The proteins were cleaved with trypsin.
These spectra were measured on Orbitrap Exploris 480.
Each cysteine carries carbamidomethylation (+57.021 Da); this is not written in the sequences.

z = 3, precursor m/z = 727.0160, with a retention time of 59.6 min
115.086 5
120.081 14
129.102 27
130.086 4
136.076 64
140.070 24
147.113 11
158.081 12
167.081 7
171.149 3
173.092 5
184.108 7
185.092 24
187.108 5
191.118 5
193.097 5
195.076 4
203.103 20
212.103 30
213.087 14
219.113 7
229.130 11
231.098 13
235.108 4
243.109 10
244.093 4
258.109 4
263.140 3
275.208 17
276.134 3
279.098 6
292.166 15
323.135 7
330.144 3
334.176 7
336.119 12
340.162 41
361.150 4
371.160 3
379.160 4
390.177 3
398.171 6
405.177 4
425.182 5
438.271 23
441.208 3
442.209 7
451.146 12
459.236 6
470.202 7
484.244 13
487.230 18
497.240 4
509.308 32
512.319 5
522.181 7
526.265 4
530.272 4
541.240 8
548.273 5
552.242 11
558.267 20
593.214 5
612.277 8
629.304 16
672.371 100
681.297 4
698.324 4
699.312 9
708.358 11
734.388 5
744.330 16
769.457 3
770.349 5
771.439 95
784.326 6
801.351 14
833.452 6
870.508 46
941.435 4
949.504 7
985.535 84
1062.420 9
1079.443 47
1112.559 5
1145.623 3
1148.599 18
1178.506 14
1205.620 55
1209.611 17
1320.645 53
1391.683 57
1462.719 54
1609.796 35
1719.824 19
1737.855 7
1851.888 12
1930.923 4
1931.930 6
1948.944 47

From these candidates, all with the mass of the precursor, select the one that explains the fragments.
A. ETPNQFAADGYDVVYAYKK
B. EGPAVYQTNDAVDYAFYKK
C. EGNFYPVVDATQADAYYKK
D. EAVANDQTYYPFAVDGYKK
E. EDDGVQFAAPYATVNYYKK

A (ETPNQFAADGYDVVYAYKK).

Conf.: 99%
Fragment ions: 120.081: Imm-F, 129.102: y1-H2O, 130.086: y1-NH3, 136.076: Imm-Y, 147.113: y1, 184.108: int PN-CO, 191.118: int FA-CO, 203.103: a2, 212.103: int PN, 213.087: b2-H2O, 219.113: int FA, 231.098: b2, 235.108: int YA, 243.109: int NQ, 244.093: int ADG, 258.109: int AAD, 263.140: int VY, 275.208: y2, 276.134: int QF, 279.098: int YD, 292.166: int YK, 334.176: int VYA, 336.119: int DGY, 340.162: int PNQ, 390.177: int NQF, 398.171: int YAY, 405.177: int FAAD, 438.271: y3, 441.208: int TPNQ, 451.146: int DGYD, 487.230: int PNQF, 497.240: int VYAY, 509.308: y4, 526.265: int YAYK, 552.242: b5-H2O, 558.267: int PNQFA, 629.304: int PNQFAA, 672.371: y5, 699.312: b6-H2O, 770.349: b7-H2O, 771.439: y6, 870.508: y7, 985.535: y8, 1148.599: y9, 1205.620: y10, 1320.645: y11, 1391.683: y12, 1462.719: y13, 1609.796: y14, 1719.824: y15-H2O, 1737.855: y15, 1851.888: y16, 1930.923: y17-H2O, 1931.930: y17-NH3, 1948.944: y17